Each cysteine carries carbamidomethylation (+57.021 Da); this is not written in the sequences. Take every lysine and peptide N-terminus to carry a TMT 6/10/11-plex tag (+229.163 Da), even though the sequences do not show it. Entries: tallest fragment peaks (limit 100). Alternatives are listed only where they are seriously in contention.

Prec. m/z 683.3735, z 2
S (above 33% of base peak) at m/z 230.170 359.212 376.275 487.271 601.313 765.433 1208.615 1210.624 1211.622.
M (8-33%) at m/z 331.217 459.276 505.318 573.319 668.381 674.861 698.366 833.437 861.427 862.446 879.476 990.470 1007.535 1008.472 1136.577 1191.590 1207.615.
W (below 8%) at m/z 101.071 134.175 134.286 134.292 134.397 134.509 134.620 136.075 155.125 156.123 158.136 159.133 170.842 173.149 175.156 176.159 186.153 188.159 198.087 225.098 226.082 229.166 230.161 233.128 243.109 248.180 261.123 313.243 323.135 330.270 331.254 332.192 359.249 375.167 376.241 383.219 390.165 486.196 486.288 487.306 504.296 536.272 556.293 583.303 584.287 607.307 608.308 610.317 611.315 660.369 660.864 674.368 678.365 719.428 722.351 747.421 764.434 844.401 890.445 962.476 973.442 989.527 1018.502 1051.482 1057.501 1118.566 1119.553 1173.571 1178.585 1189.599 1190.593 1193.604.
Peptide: EQNPYEK
Confidence: confident
Other candidates: nothing close
Formula: C55[13C]8H98N12[15N]2O19
Intensity explained: 68%
Bonds covered: 6 of 6
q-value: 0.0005
Order not fixed by the main ion series: none
Peak assignments: 101.071 Q immonium | 136.075 Y immonium | 230.170 intact tag | 233.128 internal PY-CO | 243.109 internal QN | 261.123 internal PY | 331.217 a1 | 359.212 b1 | 359.249 y1-NH3 | 375.167 internal NPY | 376.275 y1 | 383.219 y4^2 | 390.165 internal PYE | 459.276 a2 | 487.271 b2 | 487.306 y2-H2O | 505.318 y2 | 573.319 a3 | 583.303 b3-H2O | 584.287 b3-NH3 | 601.313 b3 | 668.381 y3 | 674.368 precursor-H2O^2 | 674.861 precursor-NH3^2 | 698.366 b4 | 747.421 y4-H2O | 765.433 y4 | 833.437 a5 | 844.401 b5-NH3 | 861.427 b5 | 862.446 y5-NH3 | 879.476 y5 | 962.476 a6 | 973.442 b6-NH3 | 989.527 y6-H2O | 990.470 b6 | 1007.535 y6

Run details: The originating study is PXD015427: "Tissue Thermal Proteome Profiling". This one is from Rattus norvegicus. Digestion enzyme: trypsin. MS instrument: Q Exactive | fragmentation: HCD.